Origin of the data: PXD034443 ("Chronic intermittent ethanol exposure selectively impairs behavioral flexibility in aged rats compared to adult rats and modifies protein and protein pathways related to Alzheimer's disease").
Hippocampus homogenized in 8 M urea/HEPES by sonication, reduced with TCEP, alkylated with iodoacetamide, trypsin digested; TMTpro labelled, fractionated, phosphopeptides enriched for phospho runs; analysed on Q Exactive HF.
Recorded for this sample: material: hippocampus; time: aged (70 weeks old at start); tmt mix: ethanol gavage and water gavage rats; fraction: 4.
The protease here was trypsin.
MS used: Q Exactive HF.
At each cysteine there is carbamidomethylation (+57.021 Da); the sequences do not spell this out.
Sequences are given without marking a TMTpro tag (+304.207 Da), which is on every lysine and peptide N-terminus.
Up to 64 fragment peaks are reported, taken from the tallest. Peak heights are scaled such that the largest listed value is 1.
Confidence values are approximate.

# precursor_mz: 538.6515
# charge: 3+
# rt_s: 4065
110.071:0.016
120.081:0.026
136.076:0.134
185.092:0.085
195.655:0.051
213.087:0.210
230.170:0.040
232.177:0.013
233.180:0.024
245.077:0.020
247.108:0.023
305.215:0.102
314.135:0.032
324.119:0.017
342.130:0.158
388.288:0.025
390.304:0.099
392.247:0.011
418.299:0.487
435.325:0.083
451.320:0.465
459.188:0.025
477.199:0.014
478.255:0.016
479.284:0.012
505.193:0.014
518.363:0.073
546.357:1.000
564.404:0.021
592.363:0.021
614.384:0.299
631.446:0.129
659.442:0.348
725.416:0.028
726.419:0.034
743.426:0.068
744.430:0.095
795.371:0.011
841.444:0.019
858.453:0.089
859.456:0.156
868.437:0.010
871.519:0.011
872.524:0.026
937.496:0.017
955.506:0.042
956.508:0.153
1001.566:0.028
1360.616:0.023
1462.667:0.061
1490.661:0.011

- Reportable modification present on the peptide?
  No, none.

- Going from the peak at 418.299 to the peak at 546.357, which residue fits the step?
  The two peaks differ by 128.058; this matches glutamine (Q), residue mass 128.059.

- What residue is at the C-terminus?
  Lysine, K.

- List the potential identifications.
  IQIPDEYK (high)

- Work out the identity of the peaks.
  136.076 = imm(Y), 185.092 = int PD-CO, 213.087 = int PD, 245.077 = int DE, 305.215 = tag ion, 324.119 = int PDE-H2O, 342.130 = int PDE, 390.304 = a1, 418.299 = b1, 451.320 = y1, 478.255 = y5(2+), 505.193 = int PDEY, 518.363 = a2, 546.357 = b2, 614.384 = y2, 631.446 = a3, 659.442 = b3, 725.416 = y3-H2O, 743.426 = y3, 858.453 = y4, 871.519 = b5, 937.496 = y5-H2O, 955.506 = y5

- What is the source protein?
  Neural cell adhesion molecule L1 (L1cam, Q05695), residues 20 to 27.

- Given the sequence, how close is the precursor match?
  m/z (calc) = 538.6513; error = +0.3 ppm.

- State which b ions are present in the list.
  b1, b2, b3 and b5.